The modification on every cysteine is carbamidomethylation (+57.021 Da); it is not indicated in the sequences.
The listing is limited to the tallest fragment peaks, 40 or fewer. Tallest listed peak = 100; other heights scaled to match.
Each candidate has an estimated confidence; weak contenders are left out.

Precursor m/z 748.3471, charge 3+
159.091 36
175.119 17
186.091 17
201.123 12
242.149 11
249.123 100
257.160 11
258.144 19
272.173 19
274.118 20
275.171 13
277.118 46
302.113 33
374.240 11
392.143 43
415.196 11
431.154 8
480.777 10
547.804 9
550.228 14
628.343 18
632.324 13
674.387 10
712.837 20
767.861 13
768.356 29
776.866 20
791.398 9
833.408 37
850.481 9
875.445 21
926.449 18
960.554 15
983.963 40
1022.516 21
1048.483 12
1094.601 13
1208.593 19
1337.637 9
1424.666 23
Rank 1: FEDWLQSEWFKDEEVQK
Match probability: 0.99
Not ruled out: none in contention
Modifications: none | Elemental formula: C104H143N23O33 | Mass error: -1.1 ppm | Protein: Tetraspanin (100120793, A0A7M7HBA8) | Position in protein: 171-187 | Species: Nasonia vitripennis | Observed mass: 2242.019 Da | Residues the ladder does not order: K11-D12, Q16-K17
Labelled peaks:
159.091 36 = imm(W)
175.119 17 = ?
186.091 17 = ?
201.123 12 = ?
242.149 11 = int(LQ)
249.123 100 = a2
257.160 11 = y2-H2O
258.144 19 = y2-NH3
272.173 19 = ?
274.118 20 = int(DW-CO)
275.171 13 = y2
277.118 46 = b2
302.113 33 = int(DW)
374.240 11 = y3
392.143 43 = b3
415.196 11 = int(DWL)
431.154 8 = int(EDW)
480.777 10 = ?
547.804 9 = ?
550.228 14 = int(SEWF)
628.343 18 = ?
632.324 13 = y5
674.387 10 = ?
712.837 20 = y11++
767.861 13 = y12-H2O++
768.356 29 = y12-NH3++
776.866 20 = y12++
791.398 9 = ?
833.408 37 = y13++
850.481 9 = ?
875.445 21 = y7
926.449 18 = y14++
960.554 15 = ?
983.963 40 = y15++
1022.516 21 = y8
1048.483 12 = y16++
1094.601 13 = ?
1208.593 19 = y9
1337.637 9 = y10
1424.666 23 = y11

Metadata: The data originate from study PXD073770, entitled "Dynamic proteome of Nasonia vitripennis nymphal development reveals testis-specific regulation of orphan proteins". Sample species: Nasonia vitripennis. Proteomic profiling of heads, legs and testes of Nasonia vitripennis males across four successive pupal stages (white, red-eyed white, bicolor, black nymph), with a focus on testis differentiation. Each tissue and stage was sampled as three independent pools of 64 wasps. Protease used: trypsin. MS/MS acquired on Q Exactive HF.